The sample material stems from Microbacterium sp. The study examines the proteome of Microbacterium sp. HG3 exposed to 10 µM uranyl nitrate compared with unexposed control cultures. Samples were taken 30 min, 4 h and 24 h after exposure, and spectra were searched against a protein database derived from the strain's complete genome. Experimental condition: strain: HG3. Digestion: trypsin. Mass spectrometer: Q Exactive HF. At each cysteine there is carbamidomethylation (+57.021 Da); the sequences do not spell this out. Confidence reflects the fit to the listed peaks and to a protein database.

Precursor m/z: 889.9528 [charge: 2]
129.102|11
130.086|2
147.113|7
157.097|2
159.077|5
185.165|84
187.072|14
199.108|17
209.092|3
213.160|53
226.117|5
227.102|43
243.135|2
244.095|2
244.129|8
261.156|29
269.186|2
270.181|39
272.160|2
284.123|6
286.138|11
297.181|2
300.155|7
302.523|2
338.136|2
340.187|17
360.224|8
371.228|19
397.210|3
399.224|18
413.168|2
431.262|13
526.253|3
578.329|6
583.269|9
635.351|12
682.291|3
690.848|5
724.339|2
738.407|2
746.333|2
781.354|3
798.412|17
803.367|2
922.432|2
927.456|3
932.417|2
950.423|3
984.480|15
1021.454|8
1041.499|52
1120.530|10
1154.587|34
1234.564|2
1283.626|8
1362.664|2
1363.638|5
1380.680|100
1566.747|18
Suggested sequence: LVGEPELGGEYGFAVNK
Match confidence: 0.99
Chemical formula: C81H123N19O26 | Precursor mass error: +1.3 ppm | Explained intensity: 92% | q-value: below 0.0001
Labelled peaks:
ion	m/z
y1-H2O	129.102
y1-NH3	130.086
y1	147.113
internal VG	157.097
internal GE-CO	159.077
a2	185.165
internal GE	187.072
internal EP-CO	199.108
internal EP-H2O	209.092
b2	213.160
internal EP	227.102
internal EL	243.135
internal GGE	244.095
y2-NH3	244.129
y2	261.156
b3	270.181
internal GEP	284.123
internal VGE	286.138
internal ELG	300.155
internal PEL	340.187
y3	360.224
a4	371.228
internal PELG	397.210
b4	399.224
internal GEPE	413.168
y4	431.262
y5	578.329
internal PELGGE	583.269
y6	635.351
y13^2	690.848
b7	738.407
y7	798.412
y8	927.456
y9	984.480
y10	1041.499
y11	1154.587
y12	1283.626
y13-H2O	1362.664
y13	1380.680
y15	1566.747